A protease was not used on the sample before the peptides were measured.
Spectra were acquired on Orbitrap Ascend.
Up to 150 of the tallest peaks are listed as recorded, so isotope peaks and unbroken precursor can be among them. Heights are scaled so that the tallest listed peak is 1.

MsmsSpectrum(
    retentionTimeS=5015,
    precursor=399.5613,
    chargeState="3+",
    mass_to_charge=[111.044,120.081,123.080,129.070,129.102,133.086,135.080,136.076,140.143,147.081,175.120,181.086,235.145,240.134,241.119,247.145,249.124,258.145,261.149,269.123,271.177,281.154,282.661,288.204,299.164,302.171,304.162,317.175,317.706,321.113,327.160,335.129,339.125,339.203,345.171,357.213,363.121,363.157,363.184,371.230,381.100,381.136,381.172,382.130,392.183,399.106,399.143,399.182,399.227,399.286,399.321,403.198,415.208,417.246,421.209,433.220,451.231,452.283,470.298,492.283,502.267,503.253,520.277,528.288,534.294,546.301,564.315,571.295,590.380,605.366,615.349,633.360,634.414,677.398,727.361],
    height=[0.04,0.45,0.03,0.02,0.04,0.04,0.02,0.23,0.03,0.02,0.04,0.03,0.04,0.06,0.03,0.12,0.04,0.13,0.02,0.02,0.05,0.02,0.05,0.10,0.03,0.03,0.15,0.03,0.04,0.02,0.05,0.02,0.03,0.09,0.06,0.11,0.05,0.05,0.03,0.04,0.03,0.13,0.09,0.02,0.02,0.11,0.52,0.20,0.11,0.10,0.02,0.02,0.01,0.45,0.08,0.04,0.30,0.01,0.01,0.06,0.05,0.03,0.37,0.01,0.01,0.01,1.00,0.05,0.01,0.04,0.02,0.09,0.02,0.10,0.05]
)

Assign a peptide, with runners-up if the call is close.
KEVYLFERI (prob. 99%)

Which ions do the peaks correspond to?
288.20 → y2 +RI
417.25 → y3 +E
564.32 → y4 +F
282.66 → y4 2+
677.40 → y5 +L
339.20 → y5 2+
258.15 → b2 +KE
357.21 → b3 +V
520.28 → b4 +Y
633.36 → b5 +L
271.18 → y2-NH3
546.30 → y4-H2O
240.13 → b2-H2O
241.12 → b2-NH3
502.27 → b4-H2O
503.25 → b4-NH3
615.35 → b5-H2O
492.28 → a4
605.37 → a5
392.18 → int. EVY
415.21 → int. FER-H2O
433.22 → int. FER
120.08 → F immonium
136.08 → Y immonium

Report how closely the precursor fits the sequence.
Theoretical m/z = 399.5606, thus error = +1.6 ppm.

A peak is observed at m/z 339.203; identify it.
Peak at m/z 339.203, assigned y5 2+: the last 5 residues (LFERI), charge 2+.

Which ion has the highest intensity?
The identity of the m/z 564.315 peak is y4: the last 4 residues (FERI), charge 1+.